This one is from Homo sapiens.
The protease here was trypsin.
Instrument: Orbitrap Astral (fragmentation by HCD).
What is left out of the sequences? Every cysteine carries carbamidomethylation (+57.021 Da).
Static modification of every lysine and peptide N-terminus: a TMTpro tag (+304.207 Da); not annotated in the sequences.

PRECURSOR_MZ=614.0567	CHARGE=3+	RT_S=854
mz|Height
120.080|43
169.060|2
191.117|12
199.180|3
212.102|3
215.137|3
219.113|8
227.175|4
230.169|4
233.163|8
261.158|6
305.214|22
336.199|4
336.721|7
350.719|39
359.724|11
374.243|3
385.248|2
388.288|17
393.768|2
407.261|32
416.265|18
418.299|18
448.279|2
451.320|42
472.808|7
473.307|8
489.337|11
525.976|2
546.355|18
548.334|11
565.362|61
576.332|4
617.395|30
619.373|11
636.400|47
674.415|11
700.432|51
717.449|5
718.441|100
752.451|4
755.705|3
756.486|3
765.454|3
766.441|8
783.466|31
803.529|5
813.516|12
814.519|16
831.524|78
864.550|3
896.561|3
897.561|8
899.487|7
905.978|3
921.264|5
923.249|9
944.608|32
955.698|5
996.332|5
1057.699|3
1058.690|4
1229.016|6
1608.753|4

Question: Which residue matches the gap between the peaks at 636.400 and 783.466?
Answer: With a residue mass of 147.068, phenylalanine (F) matches the gap of 147.066.

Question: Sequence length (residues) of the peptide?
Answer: Peptide length = 12 residues.

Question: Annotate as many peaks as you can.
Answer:
- 451.320: y1
- 565.362: y2
- 636.400: y3
- 783.466: y4
- 896.561: y5
- 418.299: b1
- 489.337: b2
- 546.355: b3
- 617.395: b4
- 718.441: b5
- 831.524: b6
- 944.608: b7
- 1057.699: b8
- 548.334: y2-NH3
- 619.373: y3-NH3
- 765.454: y4-H2O
- 766.441: y4-NH3
- 700.432: b5-H2O
- 813.516: b6-H2O
- 803.529: a6
- 191.117: internal FA-CO
- 199.180: internal LL-CO
- 215.137: internal TL
- 219.113: internal FA
- 227.175: internal LL
- 233.163: internal IF-CO
- 261.158: internal IF
- 374.243: internal LIF
- 120.080: imm(F)
- 305.214: intact tag

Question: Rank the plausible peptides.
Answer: {"LAGATLLIFANK": "99%"}

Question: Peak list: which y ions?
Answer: y1, y2, y3, y4 and y5.

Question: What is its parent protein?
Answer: ADP-ribosylation factor-like protein 2 (ARL2, P36404), residues 115 to 126.

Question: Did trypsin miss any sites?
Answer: Count: 0.